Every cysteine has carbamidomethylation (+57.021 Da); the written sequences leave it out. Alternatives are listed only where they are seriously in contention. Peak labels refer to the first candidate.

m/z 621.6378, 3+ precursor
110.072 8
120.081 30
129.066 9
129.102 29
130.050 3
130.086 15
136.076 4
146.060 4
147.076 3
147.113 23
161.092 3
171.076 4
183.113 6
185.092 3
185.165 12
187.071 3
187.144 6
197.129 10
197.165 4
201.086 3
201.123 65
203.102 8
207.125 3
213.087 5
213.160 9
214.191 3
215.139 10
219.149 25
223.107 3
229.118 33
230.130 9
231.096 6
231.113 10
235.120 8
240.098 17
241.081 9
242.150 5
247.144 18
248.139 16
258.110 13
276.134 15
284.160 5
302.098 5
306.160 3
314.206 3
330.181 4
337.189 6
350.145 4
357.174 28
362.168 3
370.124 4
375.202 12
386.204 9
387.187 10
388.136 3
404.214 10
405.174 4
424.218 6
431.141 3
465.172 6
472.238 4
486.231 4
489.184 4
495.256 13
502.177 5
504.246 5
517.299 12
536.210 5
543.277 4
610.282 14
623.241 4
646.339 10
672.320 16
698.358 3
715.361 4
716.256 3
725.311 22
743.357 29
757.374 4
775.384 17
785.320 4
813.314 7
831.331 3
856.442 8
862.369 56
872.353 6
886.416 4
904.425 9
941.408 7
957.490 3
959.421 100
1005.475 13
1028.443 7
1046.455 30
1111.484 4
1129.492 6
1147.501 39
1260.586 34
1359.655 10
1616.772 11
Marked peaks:
- 147.113: y1
- 337.189: y2
- 424.218: y3
- 495.256: y4
- 610.282: y5
- 725.311: y6
- 862.369: y7
- 959.421: y8
- 1046.455: y9
- 1147.501: y10
- 1260.586: y11
- 1359.655: y12
- 229.118: b2
- 357.174: b3
- 504.246: b4
- 129.102: y1-H2O
- 130.086: y1-NH3
- 941.408: y8-H2O
- 1028.443: y9-H2O
- 1129.492: y10-H2O
- 1616.772: y14-H2O
- 486.231: b4-H2O
- 201.123: a2
- 185.092: int. SP
- 185.165: int. VL-CO
- 187.071: int. DA
- 187.144: int. LT-CO
- 197.129: int. LT-H2O
- 207.125: int. PH-CO
- 213.160: int. VL
- 215.139: int. LT
- 219.149: int. FV-CO
- 235.120: int. PH
- 240.098: int. EQ-H2O
- 247.144: int. FV
- 248.139: int. QF-CO
- 258.110: int. EQ
- 276.134: int. QF
- 302.098: int. DDA
- 314.206: int. VLT
- 350.145: int. PHD
- 375.202: int. QFV
- 405.174: int. EQF
- 465.172: int. PHDD
- 536.210: int. PHDDA
- 623.241: int. PHDDAS
- 110.072: imm(H)
- 120.081: imm(F)
Peptide call: VEQFVLTSPHDDASW[+3.9949]K, 90%
Molecular formula: C83H123N21O28 | Explained intensity: 71% | Bonds covered: 14 of 15 | Observed mass: 1861.892 Da | Stretches of unproven order: V1-E2

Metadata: Species listed for the study: Spodoptera frugiperda and Trichoplusia ni. The digest was prepared with trypsin. Peaks come from MaxQuant's processed lists, in which most multiply charged fragments are given as 1+.